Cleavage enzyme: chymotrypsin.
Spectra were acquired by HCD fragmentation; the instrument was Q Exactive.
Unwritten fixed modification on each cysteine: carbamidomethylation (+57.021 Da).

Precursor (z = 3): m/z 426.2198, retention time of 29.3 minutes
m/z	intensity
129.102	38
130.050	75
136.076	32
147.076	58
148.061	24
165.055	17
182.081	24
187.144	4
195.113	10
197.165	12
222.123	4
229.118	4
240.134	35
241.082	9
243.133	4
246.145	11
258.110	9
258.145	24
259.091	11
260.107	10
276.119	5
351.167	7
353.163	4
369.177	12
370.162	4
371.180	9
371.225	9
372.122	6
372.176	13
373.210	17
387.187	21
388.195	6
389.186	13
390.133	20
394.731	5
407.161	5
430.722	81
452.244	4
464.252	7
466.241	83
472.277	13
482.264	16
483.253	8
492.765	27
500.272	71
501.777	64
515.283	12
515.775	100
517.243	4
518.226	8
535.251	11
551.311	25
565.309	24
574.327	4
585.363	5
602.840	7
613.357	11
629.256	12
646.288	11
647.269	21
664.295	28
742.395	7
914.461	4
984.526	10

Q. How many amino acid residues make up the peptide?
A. 10 residues.

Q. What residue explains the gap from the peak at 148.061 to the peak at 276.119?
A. Taking the difference yields 128.058, in agreement with glutamine (Q), residue mass 128.059.

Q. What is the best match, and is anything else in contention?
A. {"KEELIEKMQE": "99%"}

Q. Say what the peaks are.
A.
m/z 130.050: y1-H2O
m/z 148.061: y1
m/z 240.134: b2-H2O
m/z 243.133: EL internal
m/z 258.110: y2-H2O
m/z 258.145: b2
m/z 259.091: y2-NH3
m/z 260.107: MQ internal
m/z 276.119: y2
m/z 369.177: b3-H2O
m/z 370.162: b3-NH3
m/z 372.176: EEL internal
m/z 387.187: b3
m/z 389.186: EKM internal
m/z 390.133: y3-NH3
m/z 407.161: y3
m/z 472.277: a4
m/z 482.264: b4-H2O
m/z 492.765: b8-NH3^2+
m/z 500.272: b4
m/z 517.243: y4-H2O
m/z 518.226: y4-NH3
m/z 535.251: y4
m/z 585.363: a5
m/z 613.357: b5
m/z 646.288: y5-H2O
m/z 647.269: y5-NH3
m/z 664.295: y5
m/z 742.395: b6

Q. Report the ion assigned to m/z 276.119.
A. m/z: 276.119 | Ion: y2 | Description: the last 2 residues (QE), charge 1+

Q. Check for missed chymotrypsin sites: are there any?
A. 1, namely after L4.

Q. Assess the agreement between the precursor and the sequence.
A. Taking 426.2200 as the calculated m/z, the error equals -0.4 ppm.